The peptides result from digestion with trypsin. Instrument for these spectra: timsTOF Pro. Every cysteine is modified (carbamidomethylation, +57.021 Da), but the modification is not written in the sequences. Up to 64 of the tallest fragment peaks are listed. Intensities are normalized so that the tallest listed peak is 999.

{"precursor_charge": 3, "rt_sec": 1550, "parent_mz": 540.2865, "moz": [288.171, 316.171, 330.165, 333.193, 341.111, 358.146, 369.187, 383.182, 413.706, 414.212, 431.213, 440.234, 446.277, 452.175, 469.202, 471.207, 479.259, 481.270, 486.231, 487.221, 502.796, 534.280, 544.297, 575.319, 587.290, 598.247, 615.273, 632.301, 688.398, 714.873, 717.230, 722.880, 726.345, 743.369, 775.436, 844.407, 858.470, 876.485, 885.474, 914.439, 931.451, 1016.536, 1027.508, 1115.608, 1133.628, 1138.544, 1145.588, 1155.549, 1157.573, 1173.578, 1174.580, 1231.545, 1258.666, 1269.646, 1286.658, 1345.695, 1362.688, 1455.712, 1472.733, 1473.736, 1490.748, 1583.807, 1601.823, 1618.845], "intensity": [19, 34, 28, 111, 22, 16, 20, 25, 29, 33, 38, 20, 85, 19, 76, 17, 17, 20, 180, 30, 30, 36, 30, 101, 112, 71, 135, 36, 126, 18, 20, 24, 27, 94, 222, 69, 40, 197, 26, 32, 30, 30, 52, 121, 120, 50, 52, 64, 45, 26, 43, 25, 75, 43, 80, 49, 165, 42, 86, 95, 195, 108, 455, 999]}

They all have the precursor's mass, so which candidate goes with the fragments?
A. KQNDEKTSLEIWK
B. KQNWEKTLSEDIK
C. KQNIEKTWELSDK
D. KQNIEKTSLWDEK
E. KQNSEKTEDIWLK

KQNDEKTSLEIWK, choice A.

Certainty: 0.99
Ion assignments:
y2-NH3 316.17
internal SLE 330.17
y2 333.19
b7-H2O^2 413.71
internal TSLE 431.21
y3 446.28
b4-NH3 469.20
b4 486.23
y8^2 502.80
p-H2O^3 534.28
y4 575.32
b10^2 587.29
b5-NH3 598.25
b5 615.27
y5 688.40
b6-NH3 726.35
b6 743.37
y6 775.44
b7 844.41
y7-H2O 858.47
y7 876.49
b8 931.45
b9-NH3 1027.51
y9-H2O 1115.61
y9 1133.63
a10 1145.59
b10-H2O 1155.55
b10 1173.58
a11 1258.67
b11-NH3 1269.65
b11 1286.66
y11 1362.69
b12-NH3 1455.71
b12 1472.73
y12-NH3 1473.74
y12 1490.75
p 1618.85